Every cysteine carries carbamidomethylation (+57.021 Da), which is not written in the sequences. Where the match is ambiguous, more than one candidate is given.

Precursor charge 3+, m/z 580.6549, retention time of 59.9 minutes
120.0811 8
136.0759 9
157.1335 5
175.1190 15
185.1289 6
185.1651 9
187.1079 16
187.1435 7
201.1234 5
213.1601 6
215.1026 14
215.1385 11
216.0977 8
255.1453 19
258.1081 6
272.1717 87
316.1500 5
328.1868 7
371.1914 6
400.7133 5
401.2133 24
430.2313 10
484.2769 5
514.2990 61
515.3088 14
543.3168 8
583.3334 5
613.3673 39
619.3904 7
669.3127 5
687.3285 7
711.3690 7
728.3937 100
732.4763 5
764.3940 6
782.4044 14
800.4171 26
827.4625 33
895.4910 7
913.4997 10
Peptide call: LTSQIADALVDVLEPR
Estimated probability: 99%
Modified residues: none
Calculated mass: 1738.9465 Da
Precursor mass error: -2.1 ppm
Bonds covered: 11 of 15
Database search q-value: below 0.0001
Stretches of unproven order: L1-T2, S3-Q4, A6-A8
Fragment annotation:
120.0811 8 unassigned
136.0759 9 unassigned
157.1335 5 int(IA-CO)
175.1190 15 y_1+
185.1289 6 int(IA)
185.1651 9 int(LV-CO)
187.1079 16 int(VD-CO)
187.1435 7 a_2+
201.1234 5 unassigned
213.1601 6 int(LV)
215.1026 14 int(VD)
215.1385 11 b_2+
216.0977 8 int(SQ)
255.1453 19 y_2-NH3+
258.1081 6 int(ADA)
272.1717 87 y_2+
316.1500 5 unassigned
328.1868 7 int(LVD)
371.1914 6 int(IADA)
400.7133 5 unassigned
401.2133 24 y_3+
430.2313 10 b_4+
484.2769 5 unassigned
514.2990 61 y_4+
515.3088 14 unassigned
543.3168 8 b_5+
583.3334 5 unassigned
613.3673 39 y_5+
619.3904 7 unassigned
669.3127 5 unassigned
687.3285 7 unassigned
711.3690 7 b_7-H2O+
728.3937 100 y_6+
732.4763 5 unassigned
764.3940 6 unassigned
782.4044 14 b_8-H2O+
800.4171 26 b_8+
827.4625 33 y_7+
895.4910 7 b_9-H2O+
913.4997 10 b_9+

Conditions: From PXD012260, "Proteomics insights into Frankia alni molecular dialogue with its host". Sample source (organism): Frankia alni ACN14a. Sample details: strain: ACN14a. Protease: trypsin. Run on Q Exactive.